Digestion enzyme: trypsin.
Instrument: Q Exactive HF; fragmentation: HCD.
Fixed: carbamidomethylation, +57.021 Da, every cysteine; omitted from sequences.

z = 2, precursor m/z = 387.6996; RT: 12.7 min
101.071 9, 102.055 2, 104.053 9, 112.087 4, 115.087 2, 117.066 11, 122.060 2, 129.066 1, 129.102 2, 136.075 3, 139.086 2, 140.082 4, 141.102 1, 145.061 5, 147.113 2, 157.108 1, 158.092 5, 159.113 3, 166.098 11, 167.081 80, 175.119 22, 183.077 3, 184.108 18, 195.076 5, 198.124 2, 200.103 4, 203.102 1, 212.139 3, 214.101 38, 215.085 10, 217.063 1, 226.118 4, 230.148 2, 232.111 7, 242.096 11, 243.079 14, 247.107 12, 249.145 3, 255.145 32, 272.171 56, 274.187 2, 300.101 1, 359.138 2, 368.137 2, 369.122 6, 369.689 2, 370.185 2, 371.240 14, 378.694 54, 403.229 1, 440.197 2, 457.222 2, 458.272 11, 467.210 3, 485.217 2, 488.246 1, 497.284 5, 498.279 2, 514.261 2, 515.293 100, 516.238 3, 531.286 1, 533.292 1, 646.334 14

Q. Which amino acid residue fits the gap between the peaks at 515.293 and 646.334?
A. The interval measures 131.041 and matches methionine (M), residue mass 131.040.

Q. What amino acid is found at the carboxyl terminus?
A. Arginine (R).

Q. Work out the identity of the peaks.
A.
101.071: a1+
104.053: immonium M
112.087: immonium R-NH3
117.066: internal-GS-CO
145.061: internal-GS
157.108: y1-H2O+
158.092: y1-NH3+
175.119: y1+
232.111: a2+
242.096: b2-H2O+
243.079: b2-NH3+
249.145: y5-H2O++
255.145: y2-NH3+
272.171: y2+
300.101: b3-NH3+
371.240: y3+
378.694: precursor-H2O++
458.272: y4+
485.217: b5-H2O+
497.284: y5-H2O+
515.293: y5+
646.334: y6+

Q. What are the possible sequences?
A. QMGSVPR
Probability: 99%
Other candidates: none